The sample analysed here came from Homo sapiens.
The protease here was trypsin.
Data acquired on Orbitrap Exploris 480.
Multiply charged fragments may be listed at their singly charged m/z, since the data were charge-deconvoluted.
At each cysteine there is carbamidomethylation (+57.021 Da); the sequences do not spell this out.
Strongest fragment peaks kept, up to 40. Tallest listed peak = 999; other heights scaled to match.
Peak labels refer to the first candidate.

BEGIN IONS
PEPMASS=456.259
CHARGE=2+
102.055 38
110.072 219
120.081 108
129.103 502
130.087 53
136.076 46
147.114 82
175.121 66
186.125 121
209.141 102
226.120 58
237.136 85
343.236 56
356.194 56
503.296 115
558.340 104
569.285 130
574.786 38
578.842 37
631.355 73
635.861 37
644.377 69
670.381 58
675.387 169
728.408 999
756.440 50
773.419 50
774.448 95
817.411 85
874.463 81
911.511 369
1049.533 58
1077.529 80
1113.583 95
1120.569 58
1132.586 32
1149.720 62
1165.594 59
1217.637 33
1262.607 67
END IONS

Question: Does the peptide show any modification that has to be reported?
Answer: No, none.

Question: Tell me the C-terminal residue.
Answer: Lysine, K.

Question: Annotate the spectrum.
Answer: 129.103 [y1-H2O+]; 911.511 [precursor+]; 110.072 [imm. H]; 675.387 [y6+]; 569.285 [b5+]; 120.081 [imm. F]; 209.141 [a2+]; 774.448 [y7+]; 237.136 [b2+]; 147.114 [y1+]; 343.236 [y3+]; 130.087 [y1-NH3+]

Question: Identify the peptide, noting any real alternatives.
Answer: HVFGQPVK
P(correct): 99%
Lower-ranked matches: none in contention